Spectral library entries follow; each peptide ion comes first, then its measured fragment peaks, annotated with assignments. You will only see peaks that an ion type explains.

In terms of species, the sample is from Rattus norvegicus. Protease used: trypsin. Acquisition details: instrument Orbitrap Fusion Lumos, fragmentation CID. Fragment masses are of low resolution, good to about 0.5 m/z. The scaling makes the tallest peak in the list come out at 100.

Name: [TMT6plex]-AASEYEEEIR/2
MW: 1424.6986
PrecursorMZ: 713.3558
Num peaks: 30
271.1 4 y2-NH3
273.2 4 a1
288.2 48 y2
301.2 11 b1
344.2 3 a2
372.2 9 b2
417.2 13 y3
459.2 10 b3
546.2 29 y4
588.3 29 b4
704.3 28 p-H2O(2+)
751.4 17 b5
838.3 22 y6
839.2 4 y6 M+1
852.4 5 a6
880.4 53 b6
949.4 3 y7-H2O
967.4 5 y7
981.6 3 a7
991.5 3 b7-H2O
1009.5 38 b7
1010.3 3 b7 M+1
1054.5 18 y8
1110.5 8 a8
1120.5 3 b8-H2O
1125.5 26 y9
1138.5 100 b8
1139.5 6 b8 M+1
1251.5 15 b9
1252.4 4 b9 M+1
Confidence: secure, 99%

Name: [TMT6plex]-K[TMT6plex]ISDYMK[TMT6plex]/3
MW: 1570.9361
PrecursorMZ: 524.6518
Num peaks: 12
376.3 11 y1
377.3 2 y1 M+1
451.7 100 b4(2+)
507.2 7 y2
518.6 12 p-H2O(3+)
599.0 6 b6(2+)
670.4 41 y3
785.4 3 y4
872.5 6 y5
873.4 3 y5 M+1
902.6 3 b4
985.6 2 y6
Confidence: secure, 99%

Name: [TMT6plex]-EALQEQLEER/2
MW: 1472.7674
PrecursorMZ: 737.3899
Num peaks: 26
287.1 8 y2-NH3
304.2 39 y2
331.2 13 a1
338.1 13 y5(2+)
359.2 35 b1
402.3 7 a2
430.2 27 b2
543.3 37 b3
546.3 15 y4
656.3 12 y5-H2O
657.3 15 y5-NH3
671.4 63 b4
674.3 61 y5
728.6 81 p-H2O(2+)
800.3 60 b5
803.4 26 y6
928.5 48 b6
931.4 32 y7
1013.5 8 a7
1041.6 42 b7
1044.5 34 y8
1115.6 61 y9
1170.6 100 b8
1171.5 9 b8 M+1
1299.6 43 b9
1300.8 7 b9 M+1
Confidence: secure, 99%

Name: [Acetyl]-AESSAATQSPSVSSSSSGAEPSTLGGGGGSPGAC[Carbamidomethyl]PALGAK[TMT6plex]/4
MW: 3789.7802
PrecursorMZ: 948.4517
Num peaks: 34
376.3 6 y1
393.3 6 y6(2+)
447.3 8 y2
470.2 10 b5-H2O
473.4 6 y7(2+)
504.4 33 y3
559.2 13 b6
586.0 55 y10(2+)
617.4 8 y4
629.4 6 y11(2+)
642.3 9 b7-H2O
660.3 18 b7
743.4 8 y15(2+)
770.3 7 b8-H2O
772.1 30 y16(2+)
785.5 25 y6
786.4 8 y6 M+1
788.3 11 b8
828.5 7 y17(2+)
875.4 37 b9
876.4 10 b9 M+1
917.1 14 b20-H2O(2+)
926.1 12 b20(2+)
971.2 100 y20(2+)
1035.8 22 y21(2+)
1090.7 6 y23-H2O(2+)
1099.7 24 y23(2+)
1140.5 14 b12-H2O
1143.3 12 y24(2+)
1158.7 9 b12
1170.7 19 y10
1171.7 6 y10 M+1
1302.3 8 b30-H2O(2+)
1311.4 19 b30(2+)
Confidence: secure, 99%

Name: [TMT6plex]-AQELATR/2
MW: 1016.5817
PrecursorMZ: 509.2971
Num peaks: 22
158.1 5 y1-NH3
175.2 19 y1
259.1 11 y2-NH3
273.2 5 a1
301.3 12 b1
330.2 8 y3-NH3
347.2 7 y3
401.3 4 a2
429.2 12 b2
460.3 64 y4
461.4 9 y4 M+1
500.5 100 p-H2O(2+)
530.3 12 a3
558.3 80 b3
589.3 7 y5
643.4 4 a4
671.4 45 b4
699.4 6 y6-H2O
717.3 22 y6
742.4 54 b5
825.4 8 b6-H2O
843.4 40 b6
Confidence: secure, 99%